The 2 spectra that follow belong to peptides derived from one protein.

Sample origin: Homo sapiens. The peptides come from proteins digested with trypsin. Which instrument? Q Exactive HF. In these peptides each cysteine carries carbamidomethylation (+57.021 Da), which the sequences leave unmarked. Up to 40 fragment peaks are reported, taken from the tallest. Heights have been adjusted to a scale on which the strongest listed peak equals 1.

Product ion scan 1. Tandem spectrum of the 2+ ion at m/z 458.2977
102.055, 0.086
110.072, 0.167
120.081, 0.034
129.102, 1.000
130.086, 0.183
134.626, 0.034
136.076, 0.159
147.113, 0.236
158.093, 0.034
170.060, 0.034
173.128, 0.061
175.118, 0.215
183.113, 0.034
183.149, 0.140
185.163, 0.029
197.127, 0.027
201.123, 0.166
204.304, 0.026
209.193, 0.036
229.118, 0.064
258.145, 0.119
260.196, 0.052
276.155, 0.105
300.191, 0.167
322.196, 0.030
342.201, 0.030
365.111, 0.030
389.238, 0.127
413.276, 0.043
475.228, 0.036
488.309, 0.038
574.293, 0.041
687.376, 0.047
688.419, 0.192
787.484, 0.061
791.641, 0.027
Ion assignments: 147.113 (y1+) | 276.155 (y2+) | 389.238 (y3+) | 488.309 (y4+) | 688.419 (y6+) | 787.484 (y7+) | 129.102 (y1-H2O+) | 130.086 (y1-NH3+) | 258.145 (y2-H2O+) | 300.191 (int VSL) | 342.201 (int VLE) | 413.276 (int SLVL) | 102.055 (imm E)
Best hit: KVSLVLEK
ID confidence: 99%

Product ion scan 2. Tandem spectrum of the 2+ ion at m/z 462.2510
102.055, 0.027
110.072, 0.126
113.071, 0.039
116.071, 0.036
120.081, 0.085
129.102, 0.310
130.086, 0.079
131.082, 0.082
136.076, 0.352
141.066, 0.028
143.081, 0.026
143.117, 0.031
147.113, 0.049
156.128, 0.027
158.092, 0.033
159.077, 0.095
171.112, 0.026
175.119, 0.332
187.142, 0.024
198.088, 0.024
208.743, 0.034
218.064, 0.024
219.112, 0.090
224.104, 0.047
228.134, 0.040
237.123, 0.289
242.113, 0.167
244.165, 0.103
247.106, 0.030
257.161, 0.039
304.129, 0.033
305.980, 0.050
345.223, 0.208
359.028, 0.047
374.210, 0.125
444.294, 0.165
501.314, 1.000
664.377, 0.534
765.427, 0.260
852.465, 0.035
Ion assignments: 175.119 (y1+) | 345.223 (y3+) | 444.294 (y4+) | 501.314 (y5+) | 664.377 (y6+) | 765.427 (y7+) | 852.465 (y8+) | 159.077 (b2+) | 158.092 (y1-NH3+) | 257.161 (y2-NH3+) | 374.210 (y7-H2O++) | 141.066 (b2-H2O+) | 242.113 (b3-H2O+) | 131.082 (a2+) | 143.117 (int VA-CO) | 171.112 (int VA) | 228.134 (int GVA) | 136.076 (imm Y)
Best hit: ASTYGVAVR
ID confidence: 99%

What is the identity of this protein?
Cingulin (CGN, Q9P2M7).

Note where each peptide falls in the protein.
ASTYGVAVR (48-56), KVSLVLEK (336-343).

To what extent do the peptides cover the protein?
The covered part amounts to 17 of 1203 residues (1%).